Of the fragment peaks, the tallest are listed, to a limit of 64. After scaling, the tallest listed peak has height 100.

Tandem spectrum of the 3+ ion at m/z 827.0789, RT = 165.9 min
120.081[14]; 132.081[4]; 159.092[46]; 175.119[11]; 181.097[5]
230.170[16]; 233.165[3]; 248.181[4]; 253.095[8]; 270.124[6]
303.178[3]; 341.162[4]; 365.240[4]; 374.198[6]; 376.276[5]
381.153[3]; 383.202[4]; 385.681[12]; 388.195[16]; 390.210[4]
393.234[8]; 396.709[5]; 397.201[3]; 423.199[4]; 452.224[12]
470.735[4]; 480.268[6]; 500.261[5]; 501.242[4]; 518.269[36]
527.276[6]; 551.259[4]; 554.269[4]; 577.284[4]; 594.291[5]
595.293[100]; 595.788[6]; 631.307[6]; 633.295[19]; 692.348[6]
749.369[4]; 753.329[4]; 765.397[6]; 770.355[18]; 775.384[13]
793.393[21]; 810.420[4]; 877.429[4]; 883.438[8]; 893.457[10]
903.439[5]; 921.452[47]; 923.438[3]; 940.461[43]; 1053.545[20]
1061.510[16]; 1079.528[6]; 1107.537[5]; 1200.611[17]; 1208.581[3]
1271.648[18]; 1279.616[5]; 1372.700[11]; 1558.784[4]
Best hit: (+229.16)-YSDPTQWTAFLGLHDQSQR
How sure: 0.99
Other possibilities: none
Mods: a TMT 6/10/11-plex tag on the N-terminus
Molecular formula: C108[13C]4H164N29[15N]O34
Monoisotopic mass: 2478.2131 Da
Error: +0.7 ppm
Backbone bonds with an ion: 18 of 18
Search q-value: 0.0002
Source protein: Suppressor of tumorigenicity 14 protein (ST14, Q9Y5Y6)
Location: 666-684
Order taken from the database: none
Matched peaks: b3 = 595.293; b6 = 921.452; imm(W) = 159.092; y8 = 940.461; y4 = 518.269; b5 = 793.393; y9 = 1053.545; y5 = 633.295; y6 = 770.355; y11 = 1271.648; y10 = 1200.611; tag ion = 230.170; imm(F) = 120.081; b5-H2O = 775.384; y6 2+ = 385.681; y12 = 1372.700; y1 = 175.119; a6 = 893.457; HD internal = 253.095; b1 = 393.234; y7 = 883.438; b2 = 480.268; b4 = 692.348; a5 = 765.397; y9 2+ = 527.276; b6-H2O = 903.439; b9 = 1279.616; b7 = 1107.537; y4-H2O = 500.261; y3 = 390.210; y13 = 1558.784; GLHD internal = 423.199; y6-NH3 = 753.329; b3-H2O = 577.284; a1 = 365.240; y4-NH3 = 501.242; y8 2+ = 470.735; y2 = 303.178; b8 = 1208.581; y8-NH3 = 923.438; HDQ internal = 381.153

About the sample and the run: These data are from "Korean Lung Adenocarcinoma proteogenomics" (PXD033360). Sample species: Homo sapiens. enzyme=trypsin. MS instrument: Q Exactive | fragmentation: HCD.